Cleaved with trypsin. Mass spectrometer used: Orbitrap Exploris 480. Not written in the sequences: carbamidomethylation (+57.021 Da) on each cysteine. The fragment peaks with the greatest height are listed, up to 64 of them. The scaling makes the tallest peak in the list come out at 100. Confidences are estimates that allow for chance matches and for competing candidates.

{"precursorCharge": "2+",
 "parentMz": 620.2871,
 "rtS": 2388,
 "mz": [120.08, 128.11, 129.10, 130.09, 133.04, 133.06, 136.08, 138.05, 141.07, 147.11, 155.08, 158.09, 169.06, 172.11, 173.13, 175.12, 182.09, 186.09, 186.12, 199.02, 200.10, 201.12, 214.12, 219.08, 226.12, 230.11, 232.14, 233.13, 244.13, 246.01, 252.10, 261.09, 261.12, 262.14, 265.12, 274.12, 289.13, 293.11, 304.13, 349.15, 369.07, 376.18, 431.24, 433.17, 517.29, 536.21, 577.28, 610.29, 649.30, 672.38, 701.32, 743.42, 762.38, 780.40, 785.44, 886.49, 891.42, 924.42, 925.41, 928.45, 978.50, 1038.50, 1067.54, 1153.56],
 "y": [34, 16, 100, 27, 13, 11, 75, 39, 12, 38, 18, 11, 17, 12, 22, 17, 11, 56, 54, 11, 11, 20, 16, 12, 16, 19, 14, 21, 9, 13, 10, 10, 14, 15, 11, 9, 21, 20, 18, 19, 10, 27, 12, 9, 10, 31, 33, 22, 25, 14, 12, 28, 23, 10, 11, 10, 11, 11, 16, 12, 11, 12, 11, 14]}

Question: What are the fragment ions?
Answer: 133.06: y1, 376.18: y3, 536.21: y4, 649.30: y5, 762.38: y6, 891.42: y7, 186.09: b2, 349.15: b3, 169.06: b2-NH3, 158.09: a2, 133.04: imm(C(cam)), 136.08: imm(Y)

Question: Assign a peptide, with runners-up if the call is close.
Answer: ANYELLCKDN
Confidence: secure

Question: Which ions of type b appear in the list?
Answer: b2 and b3.

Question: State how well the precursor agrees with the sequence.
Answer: The expected m/z is 620.2873, making the error -0.4 ppm.